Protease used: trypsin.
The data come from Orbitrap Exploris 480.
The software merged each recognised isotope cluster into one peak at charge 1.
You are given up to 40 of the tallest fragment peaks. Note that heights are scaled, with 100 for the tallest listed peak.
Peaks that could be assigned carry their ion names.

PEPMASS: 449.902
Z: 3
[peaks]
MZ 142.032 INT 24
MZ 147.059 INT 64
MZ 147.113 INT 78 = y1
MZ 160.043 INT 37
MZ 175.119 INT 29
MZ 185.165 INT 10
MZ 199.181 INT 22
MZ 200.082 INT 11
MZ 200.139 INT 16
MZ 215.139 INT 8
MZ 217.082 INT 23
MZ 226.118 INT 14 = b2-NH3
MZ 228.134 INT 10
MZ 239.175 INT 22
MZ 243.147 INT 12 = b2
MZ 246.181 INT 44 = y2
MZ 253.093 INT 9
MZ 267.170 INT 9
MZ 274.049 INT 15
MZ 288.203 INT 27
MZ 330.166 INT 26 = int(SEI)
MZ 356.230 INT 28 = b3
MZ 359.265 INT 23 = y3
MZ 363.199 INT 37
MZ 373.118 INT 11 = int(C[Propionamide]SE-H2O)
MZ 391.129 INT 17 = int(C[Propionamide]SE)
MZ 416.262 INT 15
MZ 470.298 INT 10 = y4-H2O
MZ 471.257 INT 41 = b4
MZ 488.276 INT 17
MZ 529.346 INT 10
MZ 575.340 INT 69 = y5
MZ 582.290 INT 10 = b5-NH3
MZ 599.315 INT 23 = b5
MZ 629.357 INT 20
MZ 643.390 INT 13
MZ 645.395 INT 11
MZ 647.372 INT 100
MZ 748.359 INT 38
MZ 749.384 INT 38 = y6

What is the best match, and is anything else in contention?
KNIDQC[Propionamide]SEIVK
Posterior probability: 90%
Not ruled out: none

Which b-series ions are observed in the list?
b2, b3, b4 and b5.